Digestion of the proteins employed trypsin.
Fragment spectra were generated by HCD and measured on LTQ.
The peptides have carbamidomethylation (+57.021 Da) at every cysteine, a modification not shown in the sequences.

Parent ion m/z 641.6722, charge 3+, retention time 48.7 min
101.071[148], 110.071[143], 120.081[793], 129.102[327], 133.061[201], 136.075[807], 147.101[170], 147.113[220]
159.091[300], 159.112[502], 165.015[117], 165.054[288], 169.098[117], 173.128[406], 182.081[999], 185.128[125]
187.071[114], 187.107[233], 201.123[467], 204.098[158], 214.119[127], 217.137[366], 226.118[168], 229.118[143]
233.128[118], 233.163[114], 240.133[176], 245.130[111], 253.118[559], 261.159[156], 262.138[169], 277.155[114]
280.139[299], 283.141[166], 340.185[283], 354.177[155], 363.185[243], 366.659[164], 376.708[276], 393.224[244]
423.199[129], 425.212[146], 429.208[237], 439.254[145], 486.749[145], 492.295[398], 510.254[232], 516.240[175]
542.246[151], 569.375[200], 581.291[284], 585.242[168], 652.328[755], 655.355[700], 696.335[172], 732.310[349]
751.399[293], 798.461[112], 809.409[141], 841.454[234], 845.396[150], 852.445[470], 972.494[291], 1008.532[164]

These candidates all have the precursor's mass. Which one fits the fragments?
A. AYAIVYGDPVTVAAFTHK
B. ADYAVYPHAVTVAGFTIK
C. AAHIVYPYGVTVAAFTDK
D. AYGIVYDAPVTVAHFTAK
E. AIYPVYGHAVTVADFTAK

Choice C (AAHIVYPYGVTVAAFTDK).

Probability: 99%
Interpreted peaks: {"147.113": "y1", "262.138": "y2", "363.185": "y3", "510.254": "y4", "581.291": "y5", "652.328": "y6", "751.399": "y7", "852.445": "y8", "1008.532": "y10", "280.139": "b3", "393.224": "b4", "492.295": "b5", "655.355": "b6", "376.708": "b7++", "972.494": "b9", "486.749": "b9++", "129.102": "y1-H2O", "173.128": "internal-VT-CO", "201.123": "internal-VT", "110.071": "imm H", "120.081": "imm F", "136.075": "imm Y"}